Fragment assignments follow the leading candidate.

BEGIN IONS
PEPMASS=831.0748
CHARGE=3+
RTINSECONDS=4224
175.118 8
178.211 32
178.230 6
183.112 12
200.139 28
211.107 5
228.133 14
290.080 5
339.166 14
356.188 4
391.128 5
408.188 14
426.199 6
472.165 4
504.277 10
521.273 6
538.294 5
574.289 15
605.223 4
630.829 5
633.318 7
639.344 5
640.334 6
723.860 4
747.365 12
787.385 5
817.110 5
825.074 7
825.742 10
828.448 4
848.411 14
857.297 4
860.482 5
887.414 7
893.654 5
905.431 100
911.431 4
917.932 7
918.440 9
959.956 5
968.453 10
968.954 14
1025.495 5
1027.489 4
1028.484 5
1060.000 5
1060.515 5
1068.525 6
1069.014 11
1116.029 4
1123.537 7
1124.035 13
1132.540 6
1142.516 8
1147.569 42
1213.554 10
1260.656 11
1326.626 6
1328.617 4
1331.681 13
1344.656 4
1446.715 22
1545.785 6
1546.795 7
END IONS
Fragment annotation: 175.118 y1 | 504.277 y4 | 633.318 y5 | 747.365 y6 | 848.411 y7 | 905.431 y8 | 1147.569 y9 | 574.289 y9(2+) | 1260.656 y10 | 630.829 y10(2+) | 1331.681 y11 | 1446.715 y12 | 723.860 y12(2+) | 1545.785 y13 | 917.932 y15(2+) | 968.453 y16(2+) | 1068.525 y18(2+) | 1132.540 y19(2+) | 228.133 b2 | 356.188 b3 | 1344.656 b12 | 887.414 y8-H2O | 1060.000 y18-NH3(2+) | 1123.537 y19-H2O(2+) | 1124.035 y19-NH3(2+) | 211.107 b2-NH3 | 339.166 b3-NH3 | 426.199 b4-NH3 | 538.294 b5-H2O | 639.344 b6-H2O | 640.334 b6-NH3 | 1027.489 b9-H2O | 1142.516 b10-H2O | 1213.554 b11-H2O | 1326.626 b12-H2O | 200.139 a2 | 825.074 parent-H2O(3+) | 290.080 int C[Carbamidomethyl]E | 391.128 int TC[Carbamidomethyl]E | 918.440 y15(2+) M+1 | 968.954 y16(2+) M+1 | 1028.484 b9-H2O M+1 | 1546.795 y13 M+1
Top hit: QVQSLTC[Carbamidomethyl]EVDALK[GG]GTNESLER, 99%
Molecular formula: C101H171N31O40S
Mass error: +0.2 ppm
Bonds covered: 15 of 20
Protein: Vimentin (VIM, P08670)
Location: 322-342
Neutral mass: 2490.203 Da
Residues the ladder does not order: Q1-V2, S4-L5, C7-E8, S18-E20

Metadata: The material is from Homo sapiens. Sample conditions: strain: HEK293T; material: cells; extract: K-ε-GG ubiquitin remnant peptide enrichment. The proteins underwent trypsin digestion. Run on Orbitrap Fusion Lumos, fragmented with HCD.